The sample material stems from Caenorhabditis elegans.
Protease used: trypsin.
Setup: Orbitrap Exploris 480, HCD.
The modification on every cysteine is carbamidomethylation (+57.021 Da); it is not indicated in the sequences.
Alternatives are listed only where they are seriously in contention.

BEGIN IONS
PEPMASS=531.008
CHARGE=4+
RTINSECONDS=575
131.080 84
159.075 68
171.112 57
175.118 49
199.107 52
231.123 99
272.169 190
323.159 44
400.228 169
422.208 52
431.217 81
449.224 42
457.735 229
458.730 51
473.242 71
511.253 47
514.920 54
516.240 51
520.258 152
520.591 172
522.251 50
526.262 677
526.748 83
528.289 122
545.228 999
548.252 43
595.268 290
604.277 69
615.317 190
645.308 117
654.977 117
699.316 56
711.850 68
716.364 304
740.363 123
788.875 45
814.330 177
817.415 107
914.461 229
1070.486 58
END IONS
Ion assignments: y1 +R = 175.12, y2 +P = 272.17, y3 +Q = 400.23, y4 +Q = 528.29, y5 +S = 615.32, y6 +T = 716.36, y7 +T = 817.42, y8 +P = 914.46, y8^2 = 457.74, y9^2 +H = 526.26, y12^2 +DQK = 711.85, y13^2 +G = 740.36, y17^3 = 654.98, b2 +GT = 159.08, b5 +DRD = 545.23, b8 +PGD = 814.33, b10 +QK = 1070.49, b11^2 +H = 604.28, y4-17 = 511.25, y8-17^2 = 449.22, b11-18^2 = 595.27, a2 = 131.08, precursor-17^4 = 526.75, int(PT-28) = 171.11, int(PT) = 199.11
Shortlist:
1. GTDRDPGDQKHPTTSQQPR [99%]
Modified residues: none
Monoisotopic mass: 2119.9995 Da
Cleavages seen: 14 of 18
Protein: Moesin/ezrin/radixin homolog 1 (frm-1, G5EEG8)
Taxon: Caenorhabditis elegans
Measured neutral mass: 2120.003 Da
Residues the ladder does not order: G1-T2, D3-D5, Q9-K10